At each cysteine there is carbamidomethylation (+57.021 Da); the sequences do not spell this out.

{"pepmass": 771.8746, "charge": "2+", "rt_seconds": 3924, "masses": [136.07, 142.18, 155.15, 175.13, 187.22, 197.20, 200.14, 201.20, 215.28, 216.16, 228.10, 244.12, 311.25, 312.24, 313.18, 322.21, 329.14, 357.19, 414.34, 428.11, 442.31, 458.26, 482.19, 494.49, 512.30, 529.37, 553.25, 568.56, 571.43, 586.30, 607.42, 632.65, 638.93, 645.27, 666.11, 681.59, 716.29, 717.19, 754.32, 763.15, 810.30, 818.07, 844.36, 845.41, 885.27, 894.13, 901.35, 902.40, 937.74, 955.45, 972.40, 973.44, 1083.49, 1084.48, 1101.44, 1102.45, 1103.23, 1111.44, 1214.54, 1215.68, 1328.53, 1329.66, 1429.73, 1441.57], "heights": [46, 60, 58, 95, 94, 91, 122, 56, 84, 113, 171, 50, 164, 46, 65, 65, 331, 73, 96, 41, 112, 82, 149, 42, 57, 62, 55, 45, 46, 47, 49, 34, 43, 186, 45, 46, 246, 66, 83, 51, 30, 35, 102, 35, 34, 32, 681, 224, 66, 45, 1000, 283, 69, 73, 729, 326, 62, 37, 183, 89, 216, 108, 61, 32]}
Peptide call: ITNLEAGQAYCFR
Certainty: 0.99
PTMs: only the fixed ones
Formula: C67H103N19O21S
Calculated monoisotopic mass: 1541.7297 Da
Cleavages seen: 12 of 12
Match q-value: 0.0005
From protein: Titin isoform X1 (ttn.2, A0AC58GHF7)
Species: Danio rerio
Residues whose order the peaks leave open: none
Peak annotations: 972.40 is y_8; 1101.44 is y_9; 901.35 is y_7; 329.14 is b_3; 1102.45 is y_9 13C; 973.44 is y_8 13C; 716.29 is y_5; 902.40 is y_7 13C; 1328.53 is y_11; 645.27 is y_4; 1214.54 is y_10; 311.25 is b_3-H2O; 482.19 is y_3; 442.31 is b_4; 1329.66 is y_11 13C; 844.36 is y_6; 414.34 is a_4; 175.13 is y_1; 187.22 is a_2; 197.20 is b_2-H2O; 1215.68 is y_10 13C; 215.28 is b_2; 1084.48 is y_9-NH3; 1083.49 is y_9-H2O; 717.19 is y_5 13C; 322.21 is y_2; 1429.73 is y_12; 553.25 is b_5-H2O; 571.43 is b_5; 136.07 is immonium Y; 955.45 is y_8-NH3; 845.41 is y_6 13C; 810.30 is b_8-NH3

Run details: Sampled organism(s): Danio rerio. Recorded for this sample: material: extracellular vesicles. Digestion: trypsin. Spectra from LTQ Orbitrap, fragmentation method HCD. Low-resolution MS/MS; allow 0.5 m/z on fragment masses.